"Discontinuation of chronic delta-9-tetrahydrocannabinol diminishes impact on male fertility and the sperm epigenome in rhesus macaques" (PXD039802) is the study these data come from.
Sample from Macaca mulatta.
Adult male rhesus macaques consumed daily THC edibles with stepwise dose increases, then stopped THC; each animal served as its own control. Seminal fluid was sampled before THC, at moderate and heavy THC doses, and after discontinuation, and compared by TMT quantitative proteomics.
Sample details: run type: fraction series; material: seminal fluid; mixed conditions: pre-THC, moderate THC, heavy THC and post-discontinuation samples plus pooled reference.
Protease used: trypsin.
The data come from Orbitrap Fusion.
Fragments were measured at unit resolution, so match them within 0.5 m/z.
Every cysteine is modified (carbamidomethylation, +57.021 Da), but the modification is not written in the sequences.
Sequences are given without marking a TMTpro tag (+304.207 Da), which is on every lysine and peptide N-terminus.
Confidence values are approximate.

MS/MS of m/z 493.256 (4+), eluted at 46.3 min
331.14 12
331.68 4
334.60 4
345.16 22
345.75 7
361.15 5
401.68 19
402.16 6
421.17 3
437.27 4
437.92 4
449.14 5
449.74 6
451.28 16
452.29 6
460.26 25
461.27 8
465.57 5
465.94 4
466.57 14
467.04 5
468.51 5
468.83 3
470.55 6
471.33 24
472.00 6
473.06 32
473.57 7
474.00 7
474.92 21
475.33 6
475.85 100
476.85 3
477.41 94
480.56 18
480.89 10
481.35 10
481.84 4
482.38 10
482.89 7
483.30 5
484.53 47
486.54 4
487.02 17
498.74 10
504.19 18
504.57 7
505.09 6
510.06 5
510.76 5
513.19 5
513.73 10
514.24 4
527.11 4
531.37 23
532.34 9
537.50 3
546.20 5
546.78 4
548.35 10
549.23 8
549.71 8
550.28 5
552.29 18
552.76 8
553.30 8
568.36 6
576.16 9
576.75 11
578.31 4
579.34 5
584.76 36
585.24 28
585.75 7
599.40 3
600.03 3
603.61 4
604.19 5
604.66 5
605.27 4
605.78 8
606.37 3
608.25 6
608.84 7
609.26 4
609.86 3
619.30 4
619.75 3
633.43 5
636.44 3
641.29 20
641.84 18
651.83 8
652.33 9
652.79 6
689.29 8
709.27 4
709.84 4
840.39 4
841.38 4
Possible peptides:
  SCHLAM[Oxidation]APNHAVVSR (99%)
Modified residues: oxidation on M6
Explained intensity: 28%
Backbone bonds with an ion: 7 of 14
Neutral mass: 1968.995 Da
Order not shown by the fragments: S1-C2, A5-M6, A7-N9, V12-R15
Peak assignments: 345.16 b3^2+ | 401.68 b4^2+ | 460.26 y4 | 461.27 y4 13C | 475.85 y9^2+ | 531.37 y5 | 532.34 y5 13C | 552.29 b2 | 584.76 y11^2+ | 641.29 y12^2+ | 651.83 b9^2+ | 689.29 b3